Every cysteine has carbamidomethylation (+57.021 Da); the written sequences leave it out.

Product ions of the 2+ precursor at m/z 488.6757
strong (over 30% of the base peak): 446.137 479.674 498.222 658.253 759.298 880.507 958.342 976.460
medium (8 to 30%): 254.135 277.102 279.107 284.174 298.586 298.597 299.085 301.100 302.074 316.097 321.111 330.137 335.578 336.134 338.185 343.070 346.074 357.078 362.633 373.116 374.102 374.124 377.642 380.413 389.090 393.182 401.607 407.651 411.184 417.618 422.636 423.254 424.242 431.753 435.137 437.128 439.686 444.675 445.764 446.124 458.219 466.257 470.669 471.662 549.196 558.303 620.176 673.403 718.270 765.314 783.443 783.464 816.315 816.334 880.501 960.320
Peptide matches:
#1 CGTCCYR: high
Mods: only the fixed ones
Theoretical neutral mass: 975.3361 Da
Precursor neutral mass: 975.337 Da
Peak annotations: 301.10 = b3-H2O+, 321.11 = y4-NH3++, 338.19 = y2+, 479.67 = p-H2O++, 498.22 = y3+, 658.25 = y4+, 759.30 = y5+, 816.32 = y6+

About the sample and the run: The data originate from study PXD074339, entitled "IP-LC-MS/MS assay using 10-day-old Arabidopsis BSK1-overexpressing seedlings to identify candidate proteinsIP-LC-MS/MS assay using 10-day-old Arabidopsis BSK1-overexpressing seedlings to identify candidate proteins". Species: Arabidopsis thaliana. The study seeks proteins that interact with the kinase BSK1 in Arabidopsis. Conditions of this sample: material: seedlings; time: 10 days; extract: anti-GFP immunoprecipitation. Proteins were subjected to digestion with trypsin. Spectra were recorded on timsTOF Pro using CID fragmentation.